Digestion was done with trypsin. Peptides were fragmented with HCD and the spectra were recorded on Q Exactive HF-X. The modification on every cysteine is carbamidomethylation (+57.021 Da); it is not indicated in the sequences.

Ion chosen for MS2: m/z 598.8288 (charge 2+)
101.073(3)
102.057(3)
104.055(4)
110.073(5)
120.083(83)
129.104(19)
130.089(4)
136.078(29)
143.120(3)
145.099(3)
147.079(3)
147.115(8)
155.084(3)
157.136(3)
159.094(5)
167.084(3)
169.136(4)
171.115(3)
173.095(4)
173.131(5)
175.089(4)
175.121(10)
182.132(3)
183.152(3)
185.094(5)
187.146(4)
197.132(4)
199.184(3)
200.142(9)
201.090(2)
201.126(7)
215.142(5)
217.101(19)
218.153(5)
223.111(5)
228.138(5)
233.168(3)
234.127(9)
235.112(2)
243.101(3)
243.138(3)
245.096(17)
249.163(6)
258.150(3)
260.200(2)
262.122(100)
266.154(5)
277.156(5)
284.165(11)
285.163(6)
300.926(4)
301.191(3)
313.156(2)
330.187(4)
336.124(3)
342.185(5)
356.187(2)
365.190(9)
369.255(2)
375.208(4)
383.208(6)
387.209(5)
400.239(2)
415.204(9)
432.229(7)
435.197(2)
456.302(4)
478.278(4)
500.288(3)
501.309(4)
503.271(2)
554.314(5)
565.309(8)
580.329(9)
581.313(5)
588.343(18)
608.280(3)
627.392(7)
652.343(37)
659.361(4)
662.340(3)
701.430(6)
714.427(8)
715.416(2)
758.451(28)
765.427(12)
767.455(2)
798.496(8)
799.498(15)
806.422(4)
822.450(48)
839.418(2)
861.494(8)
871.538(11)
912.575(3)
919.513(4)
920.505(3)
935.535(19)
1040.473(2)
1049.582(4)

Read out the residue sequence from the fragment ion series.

Precursor record: m/z 598.8288 | charge 2+ | neutral mass 1195.643 Da.

Start at 19.018 (water plus a proton) and follow the y series from the C-terminus:
y1 147.115: +128.097 = K
y2 218.153: +71.038 = A
y3 365.190: +147.037 = M(+15.99)
y4 478.278: +113.088 = L/I
y5 565.309: +87.031 = S
y6 652.343: +87.034 = S
y7 765.427: +113.084 = L/I
y8 822.450: +57.023 = G
y9 935.535: +113.085 = L/I
y10 1049.582: +114.047 = N
Step from the last y ion to MH+: 147.07 = F

b series, read from the N-terminus, beginning at a proton (1.007):
b2 262.122: +261.115 = maybe F + N; order not shown
b3 375.208: +113.086 = L/I
b4 432.229: +57.021 = G

Record: peptide FNIGISSLM(+15.99)AK, matched; mass 1195.627 Da, calculated. Telling L from I takes more than these masses.

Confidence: near certain, 99%
Assigned peaks:
104.06  imm(M)
120.08  imm(F)
129.10  y1-18
130.09  y1-17
143.12  int(IG-28)
147.12  y1
171.12  int(IG)
200.14  y2-18
201.13  y2-17
218.15  y2
228.14  int(NI)
234.13  a2
245.10  b2-17
258.15  int(GIS)
262.12  b2
301.19  y3-64
365.19  y3
375.21  b3
415.20  b4-17
432.23  b4
435.20  int(SSLM(+15.99))
478.28  y4
501.31  y5-64
565.31  y5
588.34  y6-64
652.34  y6
701.43  y7-64
758.45  y8-64
765.43  y7
822.45  y8
871.54  y9-64
935.54  y9
1049.58  y10